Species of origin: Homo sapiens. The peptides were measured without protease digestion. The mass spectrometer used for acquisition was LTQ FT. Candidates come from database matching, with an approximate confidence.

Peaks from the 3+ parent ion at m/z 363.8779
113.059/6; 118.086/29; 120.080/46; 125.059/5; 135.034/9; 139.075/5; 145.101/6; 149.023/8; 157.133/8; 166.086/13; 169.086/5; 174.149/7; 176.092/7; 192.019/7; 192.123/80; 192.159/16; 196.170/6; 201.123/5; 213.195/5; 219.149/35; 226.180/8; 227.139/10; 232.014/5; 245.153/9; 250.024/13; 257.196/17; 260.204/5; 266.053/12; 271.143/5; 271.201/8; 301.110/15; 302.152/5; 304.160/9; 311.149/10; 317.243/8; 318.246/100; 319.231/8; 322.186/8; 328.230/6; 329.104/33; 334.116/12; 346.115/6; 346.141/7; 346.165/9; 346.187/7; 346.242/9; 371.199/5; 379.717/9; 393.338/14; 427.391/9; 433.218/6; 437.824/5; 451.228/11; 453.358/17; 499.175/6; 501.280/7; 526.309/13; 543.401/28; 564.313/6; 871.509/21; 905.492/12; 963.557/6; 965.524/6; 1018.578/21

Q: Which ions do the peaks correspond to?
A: 166.086 y1; 322.186 y2; 451.228 y3; 564.313 y4; 905.492 y7; 1018.578 y8; 526.309 b5; 433.218 y3-H2O; 501.280 y8-NH3++; 157.133 a2; 120.080 immonium F

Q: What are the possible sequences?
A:
- ALRANIERF [98%]

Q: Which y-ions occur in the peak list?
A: y1, y2, y3, y4, y7 and y8.

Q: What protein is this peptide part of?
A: Striatin-interacting protein 1 (STRIP1, Q5VSL9), residues 770 to 778.

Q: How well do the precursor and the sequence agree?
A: The m/z should be 363.8770 in theory, so the error is +2.6 ppm.